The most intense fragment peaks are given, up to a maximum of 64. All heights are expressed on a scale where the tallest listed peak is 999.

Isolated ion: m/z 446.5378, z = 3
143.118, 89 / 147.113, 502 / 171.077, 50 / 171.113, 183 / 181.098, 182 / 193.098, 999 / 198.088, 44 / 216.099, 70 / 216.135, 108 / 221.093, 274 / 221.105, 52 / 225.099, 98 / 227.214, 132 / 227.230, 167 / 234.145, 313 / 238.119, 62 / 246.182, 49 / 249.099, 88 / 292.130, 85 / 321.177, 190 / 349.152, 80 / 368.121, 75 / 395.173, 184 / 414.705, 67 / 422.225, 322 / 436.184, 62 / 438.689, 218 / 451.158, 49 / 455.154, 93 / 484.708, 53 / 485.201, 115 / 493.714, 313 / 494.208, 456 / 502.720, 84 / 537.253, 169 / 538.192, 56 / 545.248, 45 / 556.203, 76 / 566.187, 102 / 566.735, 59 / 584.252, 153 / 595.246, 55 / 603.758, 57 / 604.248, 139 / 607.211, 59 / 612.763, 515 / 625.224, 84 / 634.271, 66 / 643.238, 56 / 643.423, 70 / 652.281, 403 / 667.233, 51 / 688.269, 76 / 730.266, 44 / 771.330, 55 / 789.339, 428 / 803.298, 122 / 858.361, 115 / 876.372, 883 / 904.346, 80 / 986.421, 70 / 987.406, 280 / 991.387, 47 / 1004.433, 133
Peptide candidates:
1. IGYQSHDDTSSK	0.99
PTMs: none; Chemical formula: C55H84N16O23; Monoisotopic mass: 1336.5895 Da; Error: +1.5 ppm; Protein match: Eukaryotic translation initiation factor 4E family member 1c isoform X1 (eif4e1c, A0AC58H109); Protein's organism: Danio rerio; Order not fixed by the main ion series: none
Fragment matches:
  193.098 GY-28 internal
  876.372 y8
  612.763 y11^2+
  147.113 y1
  494.208 y9-17^2+
  789.339 y7
  652.281 y6
  422.225 y4
  234.145 y2
  493.714 y9-18^2+
  987.406 y9-17
  221.093 GY internal
  438.689 y8^2+
  321.177 y3
  395.173 y7^2+
  171.113 b2
  537.253 y5
  584.252 y10^2+
  604.248 y11-17^2+
  1004.433 y9
  858.361 y8-18
  216.135 y2-18
  225.099 SH internal
  455.154 SHDD internal
  143.118 a2
  292.130 YQ internal
  502.720 y9^2+
  349.152 GYQ internal
  368.121 HDD internal
  216.099 QS internal
  986.421 y9-18
  634.271 y6-18
  436.184 GYQS internal
  603.758 y11-18^2+
  771.330 y7-18
  198.088 QS-18 internal

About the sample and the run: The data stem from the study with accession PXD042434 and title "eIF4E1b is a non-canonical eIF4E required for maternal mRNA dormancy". The sample analysed here came from Danio rerio. Digest: trypsin. Fragmentation type: HCD.